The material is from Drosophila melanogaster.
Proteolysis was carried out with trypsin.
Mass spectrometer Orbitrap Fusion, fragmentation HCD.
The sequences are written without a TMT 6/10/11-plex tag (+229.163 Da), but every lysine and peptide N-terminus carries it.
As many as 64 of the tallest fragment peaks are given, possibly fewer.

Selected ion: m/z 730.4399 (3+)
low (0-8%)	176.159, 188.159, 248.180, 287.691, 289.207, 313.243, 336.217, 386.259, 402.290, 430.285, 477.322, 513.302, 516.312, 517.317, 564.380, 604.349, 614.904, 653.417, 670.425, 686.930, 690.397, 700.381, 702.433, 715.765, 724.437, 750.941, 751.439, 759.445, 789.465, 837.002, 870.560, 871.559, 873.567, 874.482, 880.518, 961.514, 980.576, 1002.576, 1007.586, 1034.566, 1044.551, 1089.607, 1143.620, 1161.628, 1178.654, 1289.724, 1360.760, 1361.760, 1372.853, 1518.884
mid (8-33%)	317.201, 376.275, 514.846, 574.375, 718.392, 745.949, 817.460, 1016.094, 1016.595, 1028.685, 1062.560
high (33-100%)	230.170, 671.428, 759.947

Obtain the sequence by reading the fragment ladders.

Charge 3+ and m/z 730.4399 put the neutral mass of the precursor at 2188.298 Da.

y ions, from the C-terminus, starting at water plus a proton (19.018):
y1 376.275: +357.257 = K(+229.16)
y2 477.322: +101.047 = T
y3 574.375: +97.053 = P
y4 671.428: +97.053 = P
y5 1028.685: +357.257 = K(+229.16)
y? 1372.853: +344.168 = residues not identified by this step
Gap from the last y ion to MH+: 816.45 = residues not identified by this step

From the N-terminus, the b series, with one proton (1.007) as its origin:
b1 317.201: +316.194 = S with the terminal +229.16
b2 430.285: +113.084 = L/I
b3 517.317: +87.032 = S
b4 604.349: +87.032 = S
b5 718.392: +114.043 = N
b6 817.460: +99.068 = V
b7 874.482: +57.022 = G
b8 961.514: +87.032 = S
b9 1062.560: +101.046 = T
b10 1161.628: +99.068 = V
b11 1518.884: +357.256 = K(+229.16)

The peptide that matches is SLSSNVGSTVKPPTK, with a calculated mass of 2188.304 Da. Note that the steps do not separate L from I.

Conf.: 0.99
Matched peaks: 671.428 (y4+); 230.170 (intact tag); 759.947 (b11++); 574.375 (y3+); 718.392 (b5+); 817.460 (b6+); 376.275 (y1+); 317.201 (b1+); 514.846 (y5++); 1062.560 (b9+); 1028.685 (y5+); 430.285 (b2+); 1161.628 (b10+); 517.317 (b3+); 961.514 (b8+); 874.482 (b7+); 336.217 (y4++); 604.349 (b4+); 724.437 (prec-H2O+++); 477.322 (y2+); 686.930 (y9++); 402.290 (a2+); 1044.551 (b9-H2O+); 880.518 (y13++); 789.465 (a6+); 289.207 (a1+); 1143.620 (b10-H2O+); 690.397 (a5+); 564.380 (y6++); 653.417 (y4-H2O+); 1518.884 (b11+); 1372.853 (y9+); 614.904 (y7++); 837.002 (y12++); 287.691 (y3++); 751.439 (b11-NH3++); 1034.566 (a9+); 750.941 (b11-H2O++); 700.381 (b5-H2O+)